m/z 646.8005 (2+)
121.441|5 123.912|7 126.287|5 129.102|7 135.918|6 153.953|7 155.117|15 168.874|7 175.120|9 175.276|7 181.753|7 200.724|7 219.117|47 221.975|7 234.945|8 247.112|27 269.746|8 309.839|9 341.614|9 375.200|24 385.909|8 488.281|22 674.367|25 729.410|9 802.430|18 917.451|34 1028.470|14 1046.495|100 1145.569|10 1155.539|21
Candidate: M(+15.99)VEDQWIAER
Probability: 99%
Elemental formula: C55H85N15O19S; Monoisotopic mass: 1291.5867 Da; Precursor error: -0.2 ppm; Share of listed intensity explained: 65%; Bond coverage: 8 of 9; Residues whose order the peaks leave open: A8-E9
Annotation:
- 1046.495: y8
- 219.117: a2
- 917.451: y7
- 247.112: b2
- 674.367: y5
- 375.200: y3
- 488.281: y4
- 802.430: y6
- 1145.569: y9
- 175.120: y1

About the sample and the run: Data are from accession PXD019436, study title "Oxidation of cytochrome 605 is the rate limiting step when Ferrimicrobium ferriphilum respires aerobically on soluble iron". Taxonomy: Ferrimicrobium acidiphilum DSM 19497. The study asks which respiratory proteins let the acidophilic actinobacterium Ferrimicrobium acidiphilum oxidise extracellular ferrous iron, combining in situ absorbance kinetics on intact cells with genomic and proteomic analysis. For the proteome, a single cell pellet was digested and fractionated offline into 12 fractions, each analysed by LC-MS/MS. Recorded for this sample: strain: DSM 19497; material: cells. Digestion protease: trypsin. Recorded with HCD fragmentation (instrument: Orbitrap Fusion).